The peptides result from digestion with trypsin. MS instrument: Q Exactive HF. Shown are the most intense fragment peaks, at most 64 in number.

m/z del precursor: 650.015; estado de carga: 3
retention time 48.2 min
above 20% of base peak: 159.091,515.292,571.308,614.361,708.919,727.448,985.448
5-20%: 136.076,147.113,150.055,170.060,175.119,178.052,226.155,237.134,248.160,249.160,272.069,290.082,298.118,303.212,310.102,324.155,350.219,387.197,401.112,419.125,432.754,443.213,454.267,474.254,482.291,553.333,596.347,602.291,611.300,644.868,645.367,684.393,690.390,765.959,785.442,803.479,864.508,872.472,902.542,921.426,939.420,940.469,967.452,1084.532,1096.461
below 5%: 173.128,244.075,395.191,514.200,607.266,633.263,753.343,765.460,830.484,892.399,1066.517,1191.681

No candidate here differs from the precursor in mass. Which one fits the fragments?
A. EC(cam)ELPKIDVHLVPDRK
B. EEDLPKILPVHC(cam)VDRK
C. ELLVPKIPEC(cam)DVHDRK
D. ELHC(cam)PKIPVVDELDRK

A (EC(cam)ELPKIDVHLVPDRK).

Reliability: almost certain
Explained peaks: 147.113 = y1; 303.212 = y2; 515.292 = y4; 614.361 = y5; 727.448 = y6; 864.508 = y7; 432.754 = y7++; 482.291 = y8++; 1191.681 = y10; 596.347 = y10++; 708.919 = y12++; 765.460 = y13++; 290.082 = b2; 419.125 = b3; 985.448 = b8; 1084.532 = b9; 611.300 = b10++; 272.069 = b2-H2O; 401.112 = b3-H2O; 514.200 = b4-H2O; 967.452 = b8-H2O; 1066.517 = b9-H2O; 602.291 = b10-H2O++; 226.155 = PK internal; 237.134 = VH internal; 350.219 = VHL internal; 454.267 = PKID internal; 553.333 = PKIDV internal; 690.390 = PKIDVH internal; 765.959 = y13++ isotope